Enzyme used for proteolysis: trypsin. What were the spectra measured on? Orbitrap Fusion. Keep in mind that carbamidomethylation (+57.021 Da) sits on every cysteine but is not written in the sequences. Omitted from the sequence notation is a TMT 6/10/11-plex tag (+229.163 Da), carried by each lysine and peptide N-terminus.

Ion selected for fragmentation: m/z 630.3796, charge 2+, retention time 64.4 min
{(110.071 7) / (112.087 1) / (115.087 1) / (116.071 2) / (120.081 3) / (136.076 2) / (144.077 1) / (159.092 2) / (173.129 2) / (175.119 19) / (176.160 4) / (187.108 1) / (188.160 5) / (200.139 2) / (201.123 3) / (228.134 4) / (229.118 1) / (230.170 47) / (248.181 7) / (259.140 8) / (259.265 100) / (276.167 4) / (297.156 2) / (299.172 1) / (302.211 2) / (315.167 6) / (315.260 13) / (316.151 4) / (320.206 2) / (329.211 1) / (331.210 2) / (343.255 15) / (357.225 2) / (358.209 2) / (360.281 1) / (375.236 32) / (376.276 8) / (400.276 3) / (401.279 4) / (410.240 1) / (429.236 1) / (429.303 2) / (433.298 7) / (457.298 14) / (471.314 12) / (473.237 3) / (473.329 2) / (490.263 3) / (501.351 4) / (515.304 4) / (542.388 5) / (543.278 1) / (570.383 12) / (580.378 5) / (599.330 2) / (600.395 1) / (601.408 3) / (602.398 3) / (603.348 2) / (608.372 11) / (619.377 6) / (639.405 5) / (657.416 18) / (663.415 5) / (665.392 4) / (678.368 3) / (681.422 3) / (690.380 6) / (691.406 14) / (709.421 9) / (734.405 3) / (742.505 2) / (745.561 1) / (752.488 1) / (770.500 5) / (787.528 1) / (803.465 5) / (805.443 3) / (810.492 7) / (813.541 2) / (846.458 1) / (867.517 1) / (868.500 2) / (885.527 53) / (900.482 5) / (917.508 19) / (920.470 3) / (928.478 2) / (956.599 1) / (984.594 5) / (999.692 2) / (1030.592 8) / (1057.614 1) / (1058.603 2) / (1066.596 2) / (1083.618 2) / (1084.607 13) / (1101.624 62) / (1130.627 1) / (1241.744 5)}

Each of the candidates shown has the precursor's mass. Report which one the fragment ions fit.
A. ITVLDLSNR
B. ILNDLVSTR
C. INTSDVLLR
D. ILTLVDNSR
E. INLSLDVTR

Selected: E, INLSLDVTR. How many b and y ions match? 3 for A, 7 for B, 6 for C, 3 for D and 15 for E.

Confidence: confident
Assigned peaks:
175.119: y1 +R
276.167: y2 +T
375.236: y3 +V
490.263: y4 +D
603.348: y5 +L
690.380: y6 +S
803.465: y7 +L
917.508: y8 +N
343.255: b1 +I
457.298: b2 +N
570.383: b3 +L
657.416: b4 +S
770.500: b5 +L
885.527: b6 +D
984.594: b7 +V
259.140: y2-17
357.225: y3-18
358.209: y3-17
473.237: y4-17
900.482: y8-17
639.405: b4-18
752.488: b5-18
867.517: b6-18
868.500: b6-17
315.260: a1
429.303: a2
542.388: a3
742.505: a5
956.599: a7
297.156: internal NLS-18
315.167: internal NLS
316.151: internal SLD
429.236: internal LSLD
112.087: immonium R-17
230.170: intact tag